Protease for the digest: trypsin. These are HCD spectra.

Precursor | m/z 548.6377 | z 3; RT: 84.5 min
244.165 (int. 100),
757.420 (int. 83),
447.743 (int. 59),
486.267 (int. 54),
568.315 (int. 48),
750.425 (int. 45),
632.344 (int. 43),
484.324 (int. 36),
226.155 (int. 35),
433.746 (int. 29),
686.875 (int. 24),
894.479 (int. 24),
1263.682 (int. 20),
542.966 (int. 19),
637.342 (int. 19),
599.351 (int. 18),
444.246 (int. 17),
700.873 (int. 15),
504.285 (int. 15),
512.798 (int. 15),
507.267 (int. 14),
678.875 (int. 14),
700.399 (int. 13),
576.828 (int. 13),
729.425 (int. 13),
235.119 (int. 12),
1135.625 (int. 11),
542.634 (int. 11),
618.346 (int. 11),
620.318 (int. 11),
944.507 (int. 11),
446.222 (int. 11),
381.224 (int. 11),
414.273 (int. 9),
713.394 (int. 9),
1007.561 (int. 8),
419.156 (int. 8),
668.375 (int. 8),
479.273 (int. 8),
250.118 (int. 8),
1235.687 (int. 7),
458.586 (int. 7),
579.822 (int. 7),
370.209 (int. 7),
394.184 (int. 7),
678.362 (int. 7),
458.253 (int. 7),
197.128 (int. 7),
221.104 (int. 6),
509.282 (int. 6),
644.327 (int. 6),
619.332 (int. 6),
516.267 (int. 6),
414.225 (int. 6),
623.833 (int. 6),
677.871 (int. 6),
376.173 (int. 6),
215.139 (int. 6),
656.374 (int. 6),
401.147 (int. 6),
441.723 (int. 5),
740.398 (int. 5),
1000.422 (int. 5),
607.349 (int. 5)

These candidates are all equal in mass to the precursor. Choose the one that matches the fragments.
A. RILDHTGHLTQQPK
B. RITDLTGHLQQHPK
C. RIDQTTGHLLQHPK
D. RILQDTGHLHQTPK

Choice B (RITDLTGHLQQHPK). b and y ion matches: 2 for A, 21 for B, 8 for C and 2 for D.

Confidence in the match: confident
Annotation: 197.128 [internal IT-18] | 215.139 [internal IT] | 226.155 [y_2-18] | 235.119 [internal HP] | 244.165 [y_2] | 370.209 [b_7-18^2] | 381.224 [y_3] | 394.184 [internal QQH] | 444.246 [y_7^2] | 447.743 [b_8^2] | 486.267 [b_4] | 504.285 [b_9^2] | 507.267 [internal HLQQ] | 509.282 [y_4] | 542.634 [p-18^3] | 542.966 [p-17^3] | 568.315 [b_10^2] | 579.822 [y_10^2] | 599.351 [b_5] | 620.318 [y_5-17] | 623.833 [b_11-17^2] | 632.344 [b_11^2] | 637.342 [y_5] | 700.399 [b_6] | 700.873 [b_12^2] | 729.425 [a_7] | 740.398 [b_7-17] | 750.425 [y_6] | 757.420 [b_7] | 894.479 [b_8] | 944.507 [y_8] | 1007.561 [b_9] | 1135.625 [b_10] | 1235.687 [a_11] | 1263.682 [b_11]